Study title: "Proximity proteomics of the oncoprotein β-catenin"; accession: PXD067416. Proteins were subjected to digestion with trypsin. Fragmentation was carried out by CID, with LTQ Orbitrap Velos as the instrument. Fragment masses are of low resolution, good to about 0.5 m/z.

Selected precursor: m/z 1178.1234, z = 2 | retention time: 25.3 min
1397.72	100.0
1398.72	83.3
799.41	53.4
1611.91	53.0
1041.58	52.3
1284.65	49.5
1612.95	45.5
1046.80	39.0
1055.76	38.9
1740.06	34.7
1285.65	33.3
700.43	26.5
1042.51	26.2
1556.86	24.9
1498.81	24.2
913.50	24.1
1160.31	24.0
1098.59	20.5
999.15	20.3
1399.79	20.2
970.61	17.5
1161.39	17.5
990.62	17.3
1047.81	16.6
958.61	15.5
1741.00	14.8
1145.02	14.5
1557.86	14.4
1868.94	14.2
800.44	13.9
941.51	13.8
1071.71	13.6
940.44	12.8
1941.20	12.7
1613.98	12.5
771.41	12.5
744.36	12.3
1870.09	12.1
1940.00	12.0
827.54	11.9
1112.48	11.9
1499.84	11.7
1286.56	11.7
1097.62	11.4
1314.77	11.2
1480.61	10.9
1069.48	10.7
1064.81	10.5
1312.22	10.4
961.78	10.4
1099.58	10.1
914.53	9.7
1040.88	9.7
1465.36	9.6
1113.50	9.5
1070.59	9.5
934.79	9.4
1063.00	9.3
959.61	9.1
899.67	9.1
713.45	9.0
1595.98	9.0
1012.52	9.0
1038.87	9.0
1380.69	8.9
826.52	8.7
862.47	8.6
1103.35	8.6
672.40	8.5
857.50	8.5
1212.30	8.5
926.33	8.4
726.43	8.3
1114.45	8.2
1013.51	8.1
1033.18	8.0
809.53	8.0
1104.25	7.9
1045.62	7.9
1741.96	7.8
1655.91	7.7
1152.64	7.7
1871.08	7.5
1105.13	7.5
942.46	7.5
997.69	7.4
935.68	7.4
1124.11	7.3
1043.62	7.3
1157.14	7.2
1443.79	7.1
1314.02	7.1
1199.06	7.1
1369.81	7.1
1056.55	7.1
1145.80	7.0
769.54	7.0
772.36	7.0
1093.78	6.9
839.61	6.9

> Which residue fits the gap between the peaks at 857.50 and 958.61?
Delta = 101.11; match: threonine (T) (residue mass 101.05).

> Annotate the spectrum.
672.40 a6, 700.43 b6, 726.43 y7-H2O, 744.36 y7, 771.41 a7, 799.41 b7, 800.44 b7 isotope, 839.61 y8-H2O, 857.50 y8, 913.50 b8, 914.53 b8 isotope, 941.51 y9-NH3, 942.46 y9-NH3 isotope, 958.61 y9, 959.61 y9 isotope, 999.15 b18++, 1041.58 b9, 1042.51 b9 isotope, 1055.76 b19++, 1071.71 y10, 1098.59 b10, 1099.58 b10 isotope, 1284.65 b11, 1285.65 b11 isotope, 1314.77 y12, 1369.81 a12, 1380.69 b12-NH3, 1397.72 b12, 1398.72 b12 isotope, 1498.81 b13, 1499.84 b13 isotope, 1556.86 y14, 1557.86 y14 isotope, 1611.91 b14, 1612.95 b14 isotope, 1655.91 y15, 1740.06 b15, 1741.00 b15 isotope, 1868.94 b16, 1870.09 b16 isotope, 1940.00 b17, 1941.20 b17 isotope

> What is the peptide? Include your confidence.
RVEESVVNQGWITLQEAGINL (prob. 99%)